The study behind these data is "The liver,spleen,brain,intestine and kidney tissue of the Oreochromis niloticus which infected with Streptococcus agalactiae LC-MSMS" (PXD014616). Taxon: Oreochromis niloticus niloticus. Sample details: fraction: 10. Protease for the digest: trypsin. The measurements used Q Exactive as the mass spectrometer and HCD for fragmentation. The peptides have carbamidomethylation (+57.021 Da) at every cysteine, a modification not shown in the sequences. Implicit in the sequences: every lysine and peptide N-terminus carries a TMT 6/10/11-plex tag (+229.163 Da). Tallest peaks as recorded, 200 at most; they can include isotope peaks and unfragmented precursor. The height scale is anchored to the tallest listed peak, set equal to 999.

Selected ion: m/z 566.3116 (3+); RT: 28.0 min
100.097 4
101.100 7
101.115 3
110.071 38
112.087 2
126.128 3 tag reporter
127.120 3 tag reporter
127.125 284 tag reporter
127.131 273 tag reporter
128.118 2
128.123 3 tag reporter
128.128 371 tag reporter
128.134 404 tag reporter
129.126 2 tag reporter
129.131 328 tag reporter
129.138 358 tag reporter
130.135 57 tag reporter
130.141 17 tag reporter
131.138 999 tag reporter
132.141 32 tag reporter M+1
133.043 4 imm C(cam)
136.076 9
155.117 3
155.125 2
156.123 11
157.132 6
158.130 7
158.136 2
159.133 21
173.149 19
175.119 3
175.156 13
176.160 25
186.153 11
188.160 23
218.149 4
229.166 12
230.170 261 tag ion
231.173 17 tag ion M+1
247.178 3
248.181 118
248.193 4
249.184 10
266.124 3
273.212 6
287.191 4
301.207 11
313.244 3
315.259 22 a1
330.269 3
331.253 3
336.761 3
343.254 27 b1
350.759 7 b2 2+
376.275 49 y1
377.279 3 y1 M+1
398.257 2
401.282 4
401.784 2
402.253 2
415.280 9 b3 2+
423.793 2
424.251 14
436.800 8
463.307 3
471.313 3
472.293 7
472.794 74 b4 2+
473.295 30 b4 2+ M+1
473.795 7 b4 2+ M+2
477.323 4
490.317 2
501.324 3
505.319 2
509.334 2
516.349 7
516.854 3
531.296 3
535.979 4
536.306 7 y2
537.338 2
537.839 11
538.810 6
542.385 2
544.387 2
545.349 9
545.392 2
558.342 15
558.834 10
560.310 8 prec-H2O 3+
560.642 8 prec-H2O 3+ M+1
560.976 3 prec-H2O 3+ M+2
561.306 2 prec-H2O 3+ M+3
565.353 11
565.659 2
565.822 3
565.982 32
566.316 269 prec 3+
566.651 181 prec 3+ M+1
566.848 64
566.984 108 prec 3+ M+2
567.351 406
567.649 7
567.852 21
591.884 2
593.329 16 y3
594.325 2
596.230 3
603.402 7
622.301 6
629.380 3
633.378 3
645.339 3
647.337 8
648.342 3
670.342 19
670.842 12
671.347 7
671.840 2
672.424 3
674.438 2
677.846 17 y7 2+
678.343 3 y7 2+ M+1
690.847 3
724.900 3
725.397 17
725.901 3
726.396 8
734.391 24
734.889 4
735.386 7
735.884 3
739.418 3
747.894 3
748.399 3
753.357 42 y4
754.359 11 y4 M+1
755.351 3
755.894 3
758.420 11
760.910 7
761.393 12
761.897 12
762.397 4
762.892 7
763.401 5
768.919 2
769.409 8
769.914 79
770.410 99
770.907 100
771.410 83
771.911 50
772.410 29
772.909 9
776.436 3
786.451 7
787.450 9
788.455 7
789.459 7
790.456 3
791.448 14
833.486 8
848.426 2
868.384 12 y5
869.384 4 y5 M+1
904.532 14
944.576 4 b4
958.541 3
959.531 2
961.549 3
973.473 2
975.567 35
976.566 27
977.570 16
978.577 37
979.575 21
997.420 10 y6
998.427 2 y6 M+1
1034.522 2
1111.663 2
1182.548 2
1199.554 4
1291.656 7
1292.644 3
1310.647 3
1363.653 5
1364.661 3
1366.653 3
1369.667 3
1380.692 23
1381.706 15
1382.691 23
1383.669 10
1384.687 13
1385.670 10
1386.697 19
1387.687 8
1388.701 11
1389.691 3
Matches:
  LKEDCGCK	0.90
Mods: only the fixed ones
Formula: C63[13C]12H128N15[15N]3O21S2
Calculated monoisotopic mass: 1695.9256 Da
Mass error: -7.5 ppm
Taxon: Oreochromis niloticus
Precursor neutral mass: 1695.913 Da
Stretches of unproven order: none